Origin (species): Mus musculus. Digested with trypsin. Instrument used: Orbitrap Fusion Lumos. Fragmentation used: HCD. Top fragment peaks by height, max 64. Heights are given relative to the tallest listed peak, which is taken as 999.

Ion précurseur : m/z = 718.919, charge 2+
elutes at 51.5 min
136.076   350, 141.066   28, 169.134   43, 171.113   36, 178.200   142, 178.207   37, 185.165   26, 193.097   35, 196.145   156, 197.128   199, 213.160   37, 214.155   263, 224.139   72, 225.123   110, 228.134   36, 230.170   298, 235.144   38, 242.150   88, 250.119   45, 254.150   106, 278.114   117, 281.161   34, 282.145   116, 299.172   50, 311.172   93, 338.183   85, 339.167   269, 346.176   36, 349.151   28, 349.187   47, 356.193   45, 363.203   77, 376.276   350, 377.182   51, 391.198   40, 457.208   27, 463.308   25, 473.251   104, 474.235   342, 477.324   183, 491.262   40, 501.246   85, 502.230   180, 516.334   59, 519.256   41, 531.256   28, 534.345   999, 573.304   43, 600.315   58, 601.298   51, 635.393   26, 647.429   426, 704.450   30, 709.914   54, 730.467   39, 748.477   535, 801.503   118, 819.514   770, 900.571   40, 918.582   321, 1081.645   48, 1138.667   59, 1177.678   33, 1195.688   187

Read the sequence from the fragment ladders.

From precursor m/z 718.919 and charge 2+, the neutral mass comes to 1435.823 Da.

Series: y; read from: C-terminus; start: water plus a proton (19.018):
y1 376.276: +357.258 = K(+229.16)
y2 477.324: +101.048 = T
y3 534.345: +57.021 = G
y4 647.429: +113.084 = L/I
y5 748.477: +101.048 = T
y6 819.514: +71.037 = A
y7 918.582: +99.068 = V
y8 1081.645: +163.063 = Y
y9 1138.667: +57.022 = G
y10 1195.688: +57.021 = G
The gap from the last y ion to the whole peptide (MH+) is 241.14, which corresponds to a gap that may be L/I + Q (this step gives no order)

b ions in order from the N-terminus, measured from a proton (1.007):
b2 242.150: +241.143 = a gap that may be L/I + Q (this step gives no order)
b3 299.172: +57.022 = G
b4 356.193: +57.021 = G
b5 519.256: +163.063 = Y

What the steps support is [241.143 Da]GGYVATLGTK[TMT6plex]; they leave the rest open. Each L may be isoleucine.

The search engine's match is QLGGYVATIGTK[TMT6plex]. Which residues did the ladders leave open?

241.143 = QL (calculated 241.143)
Its calculated mass is 1435.824 Da, and the precursor gives 1435.823.

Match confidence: almost certain, 99%
Fragment annotation: 534.345 -> y3, 819.514 -> y6, 748.477 -> y5, 647.429 -> y4, 136.076 -> Y immonium, 376.276 -> y1, 918.582 -> y7, 230.170 -> intact tag, 339.167 -> b4-NH3, 214.155 -> a2, 1195.688 -> y10, 477.324 -> y2, 502.230 -> b5-NH3, 801.503 -> y6-H2O, 278.114 -> internal GGY, 282.145 -> b3-NH3, 225.123 -> b2-NH3, 242.150 -> b2, 338.183 -> b4-H2O, 501.246 -> b5-H2O, 224.139 -> b2-H2O, 1138.667 -> y9, 516.334 -> y3-H2O, 600.315 -> b6-H2O, 709.914 -> prec-H2O(2+), 601.298 -> b6-NH3, 377.182 -> internal GGYV, 299.172 -> b3, 1081.645 -> y8, 356.193 -> b4, 519.256 -> b5, 391.198 -> internal LGGY, 491.262 -> a5, 900.571 -> y7-H2O, 730.467 -> y5-H2O, 171.113 -> internal LG, 228.134 -> internal LGG, 281.161 -> b3-H2O, 1177.678 -> y10-H2O